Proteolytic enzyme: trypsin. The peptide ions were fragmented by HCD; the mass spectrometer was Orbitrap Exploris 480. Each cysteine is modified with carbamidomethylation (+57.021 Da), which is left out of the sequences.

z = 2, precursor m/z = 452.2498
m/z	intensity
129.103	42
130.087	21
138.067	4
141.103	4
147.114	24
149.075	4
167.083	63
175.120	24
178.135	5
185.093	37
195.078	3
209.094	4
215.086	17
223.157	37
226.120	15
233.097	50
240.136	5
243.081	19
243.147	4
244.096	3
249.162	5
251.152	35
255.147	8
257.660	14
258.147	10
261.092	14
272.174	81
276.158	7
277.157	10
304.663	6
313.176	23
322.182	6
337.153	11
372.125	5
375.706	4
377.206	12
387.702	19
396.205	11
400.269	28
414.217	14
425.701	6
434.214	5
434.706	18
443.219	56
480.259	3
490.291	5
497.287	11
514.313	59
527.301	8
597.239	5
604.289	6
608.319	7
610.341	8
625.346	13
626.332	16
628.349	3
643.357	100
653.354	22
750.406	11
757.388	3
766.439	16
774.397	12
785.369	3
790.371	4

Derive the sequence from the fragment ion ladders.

The precursor ion (m/z 452.2498, charge 2+) has a neutral mass of 902.485 Da.

y ladder, read from the C-terminal end, beginning with water plus a proton (19.018):
y1 147.114: +128.096 = K
y2 276.158: +129.044 = E
y3 377.206: +101.048 = T
y4 490.291: +113.085 = L/I
y5 653.354: +163.063 = Y
y6 766.439: +113.085 = L/I
The last y ion falls 137.05 short of MH+, which corresponds to H

b series read N-terminus first; origin at a proton (1.007):
b2 251.152: +250.145 = a gap (could be H + L/I, in either order)
b3 414.217: +163.065 = Y
b4 527.301: +113.084 = L/I
b5 628.349: +101.048 = T
b6 757.388: +129.039 = E
From: last b ion; to: whole peptide (MH+ - H2O); difference: 128.09 = K

Answer: the peptide is HLYLTEK, with calculated mass 902.486 Da. Note that the steps do not separate L from I.

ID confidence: high
Annotation:
y1-18 129.103
a2 223.157
b2 251.152
y1 147.114
y5 653.354
y1-17 130.087
y6 766.439
b3 414.217
y3 377.206
b3-18 396.205
y2-18 258.147
b5-18 610.341
b4-18^2 255.147
b4 527.301
y2 276.158
y4 490.291
b6 757.388
b5 628.349